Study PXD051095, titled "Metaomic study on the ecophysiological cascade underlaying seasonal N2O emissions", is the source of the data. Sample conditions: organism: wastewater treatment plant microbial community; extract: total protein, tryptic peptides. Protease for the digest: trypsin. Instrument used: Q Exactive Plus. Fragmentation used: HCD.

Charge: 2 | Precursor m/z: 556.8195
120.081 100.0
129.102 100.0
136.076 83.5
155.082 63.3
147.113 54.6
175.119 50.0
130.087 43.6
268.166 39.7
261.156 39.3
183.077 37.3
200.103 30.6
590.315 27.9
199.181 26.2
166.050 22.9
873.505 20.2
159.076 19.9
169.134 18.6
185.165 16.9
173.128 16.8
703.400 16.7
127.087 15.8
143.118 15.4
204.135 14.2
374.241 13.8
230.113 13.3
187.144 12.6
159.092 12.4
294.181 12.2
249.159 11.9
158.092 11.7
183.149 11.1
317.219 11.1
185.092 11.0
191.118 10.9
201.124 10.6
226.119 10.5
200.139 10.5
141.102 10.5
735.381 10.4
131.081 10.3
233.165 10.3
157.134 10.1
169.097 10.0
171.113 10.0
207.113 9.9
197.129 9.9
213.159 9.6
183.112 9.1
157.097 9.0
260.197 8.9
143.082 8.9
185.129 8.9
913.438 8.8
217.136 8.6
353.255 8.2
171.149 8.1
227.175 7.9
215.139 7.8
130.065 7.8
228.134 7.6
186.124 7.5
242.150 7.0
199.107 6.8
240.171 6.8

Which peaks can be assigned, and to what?
y1 147.113
y2 260.197
y3 317.219
y6 590.315
y7 703.400
y9 873.505
b2 143.082
y1-H2O 129.102
y1-NH3 130.087

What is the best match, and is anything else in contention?
AAPGLLGSEGIK 99%

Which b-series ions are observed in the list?
b2.

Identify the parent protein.
Glutathione peroxidase (E4Q23_07470, A0ABX1TWG9, Candidatus Accumulibacter), residues 114 to 125; the same sequence is also encoded elsewhere (other genes: 1).

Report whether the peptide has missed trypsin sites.
No, none.